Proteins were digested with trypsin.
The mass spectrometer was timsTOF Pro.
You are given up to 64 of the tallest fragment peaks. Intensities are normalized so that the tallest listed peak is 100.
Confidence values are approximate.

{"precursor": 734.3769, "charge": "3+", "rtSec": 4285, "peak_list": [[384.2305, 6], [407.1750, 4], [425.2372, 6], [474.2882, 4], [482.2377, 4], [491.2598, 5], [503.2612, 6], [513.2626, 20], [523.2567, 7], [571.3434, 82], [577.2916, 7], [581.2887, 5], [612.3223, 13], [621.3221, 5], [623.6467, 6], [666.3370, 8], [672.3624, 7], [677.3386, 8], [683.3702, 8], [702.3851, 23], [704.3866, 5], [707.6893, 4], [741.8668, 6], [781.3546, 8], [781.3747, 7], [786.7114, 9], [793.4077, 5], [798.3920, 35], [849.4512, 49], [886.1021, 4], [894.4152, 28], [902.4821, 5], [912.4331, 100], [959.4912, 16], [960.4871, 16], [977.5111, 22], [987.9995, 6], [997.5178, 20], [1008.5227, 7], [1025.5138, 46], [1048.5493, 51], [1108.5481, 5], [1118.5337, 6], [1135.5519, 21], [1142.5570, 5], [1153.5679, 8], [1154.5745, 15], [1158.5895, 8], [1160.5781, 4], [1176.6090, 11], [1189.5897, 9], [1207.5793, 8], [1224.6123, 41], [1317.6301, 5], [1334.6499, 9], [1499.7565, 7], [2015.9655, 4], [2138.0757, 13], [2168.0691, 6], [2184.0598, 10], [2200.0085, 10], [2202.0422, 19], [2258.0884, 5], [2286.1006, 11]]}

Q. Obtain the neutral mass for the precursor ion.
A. 2200.109 Da. Working: subtract the proton mass 1.00728 from the m/z, then multiply by 3.

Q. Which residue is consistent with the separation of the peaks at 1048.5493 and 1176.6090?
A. Delta = 128.0597; match: glutamine (Q) (residue mass 128.0586).

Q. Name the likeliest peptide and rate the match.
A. QVRPMADNLQAQFMPLVDK (almost certain)

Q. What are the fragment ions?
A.
* 474.2882 = y4
* 571.3434 = y5
* 702.3851 = y6
* 849.4512 = y7
* 977.5111 = y8
* 1048.5493 = y9
* 1176.6090 = y10
* 384.2305 = b3
* 612.3223 = b5
* 683.3702 = b6
* 798.3920 = b7
* 912.4331 = b8
* 1025.5138 = b9
* 513.2626 = b9 2+
* 1153.5679 = b10
* 577.2916 = b10 2+
* 1224.6123 = b11
* 1499.7565 = b13
* 959.4912 = y8-H2O
* 960.4871 = y8-NH3
* 1158.5895 = y10-H2O
* 666.3370 = b6-NH3
* 894.4152 = b8-H2O
* 1135.5519 = b10-H2O
* 1207.5793 = b11-NH3
* 1334.6499 = b12-H2O
* 741.8668 = b13-NH3 2+
* 997.5178 = a9
* 407.1750 = QFM internal
* 425.2372 = PLVD internal

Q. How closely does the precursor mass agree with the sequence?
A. The calculated m/z comes out at 734.3784, for an error of -2.0 ppm.

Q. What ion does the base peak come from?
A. m/z 912.4331 is identified as b8, representing the first 8 residues (QVRPMADN), charge 1+.

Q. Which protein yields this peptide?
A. Apolipoprotein A-IV (GSONMT00051732001, A0A060XA94, Oncorhynchus mykiss), residues 149 to 167 (not unique: other genes encoding it, 3).

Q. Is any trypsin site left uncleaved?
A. Missed sites: 0.